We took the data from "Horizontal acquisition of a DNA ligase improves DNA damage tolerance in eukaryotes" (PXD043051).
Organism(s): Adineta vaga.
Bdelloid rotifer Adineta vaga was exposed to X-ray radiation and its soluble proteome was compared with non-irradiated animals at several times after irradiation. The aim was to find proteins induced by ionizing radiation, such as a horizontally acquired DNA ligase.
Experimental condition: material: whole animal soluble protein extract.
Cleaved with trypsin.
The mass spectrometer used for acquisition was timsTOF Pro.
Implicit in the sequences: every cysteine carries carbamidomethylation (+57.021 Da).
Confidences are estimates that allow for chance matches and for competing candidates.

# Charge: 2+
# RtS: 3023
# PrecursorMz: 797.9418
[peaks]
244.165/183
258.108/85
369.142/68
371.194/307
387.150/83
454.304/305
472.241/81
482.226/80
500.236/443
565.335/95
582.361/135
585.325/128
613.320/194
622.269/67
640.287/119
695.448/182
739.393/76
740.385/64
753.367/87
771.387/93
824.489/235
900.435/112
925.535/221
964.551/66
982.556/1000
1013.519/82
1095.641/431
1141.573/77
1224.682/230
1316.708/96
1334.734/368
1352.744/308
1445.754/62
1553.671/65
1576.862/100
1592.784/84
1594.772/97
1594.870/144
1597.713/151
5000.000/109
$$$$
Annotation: 244.17 y2 +PK | 454.30 y4 +PI | 582.36 y5 +Q | 695.45 y6 +I | 824.49 y7 +E | 925.54 y8 +T | 982.56 y9 +G | 1095.64 y10 +L | 1224.68 y11 +E | 1352.74 y12 +Q | 371.19 b3 +IEQ | 500.24 b4 +E | 613.32 b5 +L | 771.39 b7 +GT | 900.44 b8 +E | 1013.52 b9 +I | 1141.57 b10 +Q | 565.34 y5-NH3 | 964.55 y9-H2O | 1334.73 y12-H2O | 482.23 b4-H2O | 472.24 a4 | 585.33 a5 | 1594.87 prec | 258.11 internal EQ | 369.14 internal EQE-H2O | 387.15 internal EQE
Proposed sequence: IEQELGTEIQPIPK
Probability correct: 99%
Elemental formula: C71H119N17O24
Calculated mass: 1593.8614 Da
Precursor mass error: +4.8 ppm
Explained intensity: 83%
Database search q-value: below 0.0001
Neutral mass: 1593.869 Da